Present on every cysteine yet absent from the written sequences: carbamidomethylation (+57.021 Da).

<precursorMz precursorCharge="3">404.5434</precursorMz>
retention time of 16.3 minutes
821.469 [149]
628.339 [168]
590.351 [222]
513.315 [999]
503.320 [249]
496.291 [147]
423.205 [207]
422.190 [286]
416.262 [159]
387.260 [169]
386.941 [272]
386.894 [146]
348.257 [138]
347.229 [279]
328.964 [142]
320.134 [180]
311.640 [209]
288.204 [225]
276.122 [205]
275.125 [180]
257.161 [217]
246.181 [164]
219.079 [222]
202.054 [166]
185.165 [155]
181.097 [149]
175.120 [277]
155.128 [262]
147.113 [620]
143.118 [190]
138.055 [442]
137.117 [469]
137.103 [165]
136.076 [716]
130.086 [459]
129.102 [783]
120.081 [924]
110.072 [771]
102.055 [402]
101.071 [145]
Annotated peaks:
102.055,imm. E
110.072,imm. H
120.081,imm. F
129.102,y1-H2O
130.086,y1-NH3
147.113,y1
246.181,y2
276.122,b4++
311.640,b5++
347.229,y3
422.190,b3
503.320,y5
590.351,y6
ID: FHHEASGVTVK (99%)
Modifications: none
Monoisotopic mass: 1210.6095 Da
Error: -0.9 ppm
Bond coverage: 7 of 10
Observed mass: 1210.608 Da
Order not shown by the fragments: F1-H3, G7-V8

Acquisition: Sample: Homo sapiens. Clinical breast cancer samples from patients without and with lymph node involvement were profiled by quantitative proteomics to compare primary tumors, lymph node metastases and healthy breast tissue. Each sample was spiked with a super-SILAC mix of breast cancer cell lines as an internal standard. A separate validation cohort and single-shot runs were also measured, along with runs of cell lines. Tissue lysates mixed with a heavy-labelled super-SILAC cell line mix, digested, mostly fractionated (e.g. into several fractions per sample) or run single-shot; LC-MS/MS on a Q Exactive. Peptides were produced with trypsin as the protease. Method used for fragmentation: HCD.